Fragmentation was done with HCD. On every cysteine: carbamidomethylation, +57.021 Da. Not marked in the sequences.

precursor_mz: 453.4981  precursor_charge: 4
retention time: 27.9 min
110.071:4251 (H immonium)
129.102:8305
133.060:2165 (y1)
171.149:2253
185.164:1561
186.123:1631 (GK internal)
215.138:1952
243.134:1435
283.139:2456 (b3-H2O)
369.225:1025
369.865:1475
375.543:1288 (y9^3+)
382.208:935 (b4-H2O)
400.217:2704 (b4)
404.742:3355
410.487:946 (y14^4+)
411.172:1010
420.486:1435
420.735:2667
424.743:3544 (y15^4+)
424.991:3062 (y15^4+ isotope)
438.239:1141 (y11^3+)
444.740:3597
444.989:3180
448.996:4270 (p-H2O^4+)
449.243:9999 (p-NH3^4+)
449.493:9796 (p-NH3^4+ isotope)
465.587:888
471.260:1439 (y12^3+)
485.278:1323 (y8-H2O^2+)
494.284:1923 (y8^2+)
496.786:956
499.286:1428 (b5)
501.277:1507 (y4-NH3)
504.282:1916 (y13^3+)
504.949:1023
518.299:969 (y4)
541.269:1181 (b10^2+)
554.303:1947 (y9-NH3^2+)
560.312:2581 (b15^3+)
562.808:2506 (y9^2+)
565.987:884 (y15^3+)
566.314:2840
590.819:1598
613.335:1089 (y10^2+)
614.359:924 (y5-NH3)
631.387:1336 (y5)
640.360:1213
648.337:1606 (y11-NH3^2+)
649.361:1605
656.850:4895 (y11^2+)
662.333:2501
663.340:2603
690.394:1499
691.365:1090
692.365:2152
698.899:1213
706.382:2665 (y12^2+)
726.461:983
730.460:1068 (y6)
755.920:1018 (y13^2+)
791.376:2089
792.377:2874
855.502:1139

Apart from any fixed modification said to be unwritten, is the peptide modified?
Nope.

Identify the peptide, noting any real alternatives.
DGKVVSTHEQVLRTKN
Certainty: 99%